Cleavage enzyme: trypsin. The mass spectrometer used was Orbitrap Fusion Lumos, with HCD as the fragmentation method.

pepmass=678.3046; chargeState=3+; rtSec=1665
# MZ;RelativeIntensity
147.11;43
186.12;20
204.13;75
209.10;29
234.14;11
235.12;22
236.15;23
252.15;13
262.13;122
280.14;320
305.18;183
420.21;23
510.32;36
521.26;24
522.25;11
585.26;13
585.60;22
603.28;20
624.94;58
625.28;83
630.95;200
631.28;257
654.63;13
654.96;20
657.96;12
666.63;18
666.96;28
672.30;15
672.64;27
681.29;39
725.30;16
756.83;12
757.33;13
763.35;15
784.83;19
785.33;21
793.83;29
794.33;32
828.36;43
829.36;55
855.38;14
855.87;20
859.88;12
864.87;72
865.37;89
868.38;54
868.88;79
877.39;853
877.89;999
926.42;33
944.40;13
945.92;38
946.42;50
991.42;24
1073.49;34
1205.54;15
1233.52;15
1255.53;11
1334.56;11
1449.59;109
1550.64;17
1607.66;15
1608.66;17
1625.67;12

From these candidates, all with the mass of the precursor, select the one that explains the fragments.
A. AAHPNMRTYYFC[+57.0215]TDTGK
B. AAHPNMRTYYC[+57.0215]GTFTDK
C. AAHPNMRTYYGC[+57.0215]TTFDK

A
The b and y ions that match come to 15 for A, 9 for B and 9 for C.

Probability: 99%
Interpreted peaks: 147.11 (y1+); 186.12 (y2-H2O+); 204.13 (y2+); 209.10 (int. AH); 235.12 (int. HP); 252.15 (a3+); 262.13 (b3-H2O+); 280.14 (b3+); 305.18 (y3+); 420.21 (y4+); 521.26 (y5+); 585.26 (y14+++); 585.60 (y14+++ isotope); 603.28 (b10++); 630.95 (y15+++); 631.28 (y15+++ isotope); 654.63 (y16+++); 654.96 (y16+++ isotope); 672.30 (parent-H2O+++); 672.64 (parent-NH3+++); 681.29 (y6+); 756.83 (b12++); 757.33 (b12++ isotope); 763.35 (int. PNMRTY); 828.36 (y7+); 864.87 (b14++); 865.37 (b14++ isotope); 868.38 (y14-H2O++); 868.88 (y14-NH3++); 877.39 (y14++); 877.89 (y14++ isotope); 945.92 (y15++); 946.42 (y15++ isotope); 991.42 (y8+); 1255.53 (y10+)